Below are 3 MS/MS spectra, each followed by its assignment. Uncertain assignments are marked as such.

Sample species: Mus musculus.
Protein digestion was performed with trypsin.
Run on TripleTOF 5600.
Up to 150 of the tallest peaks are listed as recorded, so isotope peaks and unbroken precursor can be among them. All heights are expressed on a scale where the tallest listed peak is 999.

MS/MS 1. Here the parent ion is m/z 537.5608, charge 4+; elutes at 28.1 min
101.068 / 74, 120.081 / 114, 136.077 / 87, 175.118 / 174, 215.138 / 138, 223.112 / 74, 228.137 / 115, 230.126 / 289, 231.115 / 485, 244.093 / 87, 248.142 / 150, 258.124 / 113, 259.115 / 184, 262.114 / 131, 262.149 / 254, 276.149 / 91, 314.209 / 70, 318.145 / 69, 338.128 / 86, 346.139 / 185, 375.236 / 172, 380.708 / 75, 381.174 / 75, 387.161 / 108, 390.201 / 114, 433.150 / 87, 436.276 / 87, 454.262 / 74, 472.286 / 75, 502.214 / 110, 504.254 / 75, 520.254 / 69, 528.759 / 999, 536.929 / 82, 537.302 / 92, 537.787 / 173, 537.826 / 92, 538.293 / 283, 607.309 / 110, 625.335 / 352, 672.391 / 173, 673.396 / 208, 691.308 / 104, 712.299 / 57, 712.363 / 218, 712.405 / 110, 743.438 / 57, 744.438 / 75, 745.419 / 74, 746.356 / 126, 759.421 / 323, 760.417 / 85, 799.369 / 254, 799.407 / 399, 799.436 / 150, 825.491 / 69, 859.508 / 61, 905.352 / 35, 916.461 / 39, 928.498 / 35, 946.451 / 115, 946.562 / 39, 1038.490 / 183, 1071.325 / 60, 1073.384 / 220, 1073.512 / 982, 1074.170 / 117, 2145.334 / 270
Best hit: no reliable match

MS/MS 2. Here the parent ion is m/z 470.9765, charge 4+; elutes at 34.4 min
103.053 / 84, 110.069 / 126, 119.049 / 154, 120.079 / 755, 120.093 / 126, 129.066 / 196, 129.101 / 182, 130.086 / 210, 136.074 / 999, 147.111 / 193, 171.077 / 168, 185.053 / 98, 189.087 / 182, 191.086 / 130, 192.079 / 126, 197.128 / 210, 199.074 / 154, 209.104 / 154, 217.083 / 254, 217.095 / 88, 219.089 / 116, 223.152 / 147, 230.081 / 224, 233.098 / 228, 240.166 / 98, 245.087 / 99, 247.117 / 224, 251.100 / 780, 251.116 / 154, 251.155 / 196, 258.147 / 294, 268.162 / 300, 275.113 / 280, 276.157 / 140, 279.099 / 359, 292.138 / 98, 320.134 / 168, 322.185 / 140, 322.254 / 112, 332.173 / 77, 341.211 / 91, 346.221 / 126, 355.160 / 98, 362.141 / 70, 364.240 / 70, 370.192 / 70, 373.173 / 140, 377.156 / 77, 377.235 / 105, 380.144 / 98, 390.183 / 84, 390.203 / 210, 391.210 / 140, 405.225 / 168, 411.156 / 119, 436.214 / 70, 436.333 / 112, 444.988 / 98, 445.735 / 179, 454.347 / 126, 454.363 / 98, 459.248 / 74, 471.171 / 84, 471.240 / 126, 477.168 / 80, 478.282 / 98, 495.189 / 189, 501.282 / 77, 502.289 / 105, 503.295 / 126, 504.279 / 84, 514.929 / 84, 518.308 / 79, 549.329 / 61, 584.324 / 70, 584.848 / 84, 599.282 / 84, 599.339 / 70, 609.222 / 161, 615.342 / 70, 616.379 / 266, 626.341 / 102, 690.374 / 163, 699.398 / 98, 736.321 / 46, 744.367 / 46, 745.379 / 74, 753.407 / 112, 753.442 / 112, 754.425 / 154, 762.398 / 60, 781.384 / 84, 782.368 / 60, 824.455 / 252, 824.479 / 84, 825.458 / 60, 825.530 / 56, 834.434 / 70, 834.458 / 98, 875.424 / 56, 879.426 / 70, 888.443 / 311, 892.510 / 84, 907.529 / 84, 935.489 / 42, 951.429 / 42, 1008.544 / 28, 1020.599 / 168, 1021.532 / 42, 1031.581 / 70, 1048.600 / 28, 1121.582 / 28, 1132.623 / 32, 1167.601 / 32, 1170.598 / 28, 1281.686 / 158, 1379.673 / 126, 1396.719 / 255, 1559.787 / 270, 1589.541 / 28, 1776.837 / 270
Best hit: no reliable match

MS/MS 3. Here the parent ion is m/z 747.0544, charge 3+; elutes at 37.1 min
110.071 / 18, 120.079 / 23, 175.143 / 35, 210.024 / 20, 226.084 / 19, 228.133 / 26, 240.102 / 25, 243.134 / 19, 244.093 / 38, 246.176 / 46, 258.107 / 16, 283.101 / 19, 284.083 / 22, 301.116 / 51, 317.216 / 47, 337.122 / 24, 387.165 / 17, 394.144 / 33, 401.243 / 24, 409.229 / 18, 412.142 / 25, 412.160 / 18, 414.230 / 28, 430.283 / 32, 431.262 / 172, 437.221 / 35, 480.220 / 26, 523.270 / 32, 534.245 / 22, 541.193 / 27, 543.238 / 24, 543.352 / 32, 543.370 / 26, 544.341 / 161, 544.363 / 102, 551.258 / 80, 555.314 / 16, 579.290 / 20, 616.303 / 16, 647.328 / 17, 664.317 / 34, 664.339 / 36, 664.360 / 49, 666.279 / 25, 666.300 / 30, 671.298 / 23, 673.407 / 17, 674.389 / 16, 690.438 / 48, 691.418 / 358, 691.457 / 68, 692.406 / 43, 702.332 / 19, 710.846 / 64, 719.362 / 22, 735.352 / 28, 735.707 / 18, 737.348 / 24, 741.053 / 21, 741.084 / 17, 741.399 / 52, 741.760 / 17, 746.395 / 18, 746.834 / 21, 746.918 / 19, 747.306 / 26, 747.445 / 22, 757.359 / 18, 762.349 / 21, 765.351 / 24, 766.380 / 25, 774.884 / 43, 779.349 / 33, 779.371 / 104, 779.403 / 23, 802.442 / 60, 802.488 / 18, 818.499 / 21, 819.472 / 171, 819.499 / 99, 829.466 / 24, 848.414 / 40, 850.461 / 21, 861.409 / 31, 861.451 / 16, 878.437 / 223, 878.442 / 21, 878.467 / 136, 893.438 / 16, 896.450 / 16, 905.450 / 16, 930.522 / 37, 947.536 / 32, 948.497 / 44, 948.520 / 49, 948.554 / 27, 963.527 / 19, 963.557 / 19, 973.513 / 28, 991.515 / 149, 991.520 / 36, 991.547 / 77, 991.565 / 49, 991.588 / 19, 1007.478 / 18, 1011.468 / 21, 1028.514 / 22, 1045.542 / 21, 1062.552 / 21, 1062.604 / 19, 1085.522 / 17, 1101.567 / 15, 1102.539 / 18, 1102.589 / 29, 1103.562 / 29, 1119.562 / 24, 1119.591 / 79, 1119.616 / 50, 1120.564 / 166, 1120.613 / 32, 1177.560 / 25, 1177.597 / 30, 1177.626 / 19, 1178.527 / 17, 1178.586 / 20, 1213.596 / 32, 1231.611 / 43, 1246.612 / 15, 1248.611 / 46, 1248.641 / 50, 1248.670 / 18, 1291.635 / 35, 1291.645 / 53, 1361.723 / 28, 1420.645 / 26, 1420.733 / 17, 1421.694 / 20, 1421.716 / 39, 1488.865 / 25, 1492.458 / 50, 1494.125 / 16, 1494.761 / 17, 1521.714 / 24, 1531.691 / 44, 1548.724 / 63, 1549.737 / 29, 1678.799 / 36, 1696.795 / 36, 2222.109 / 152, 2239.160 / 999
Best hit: no reliable match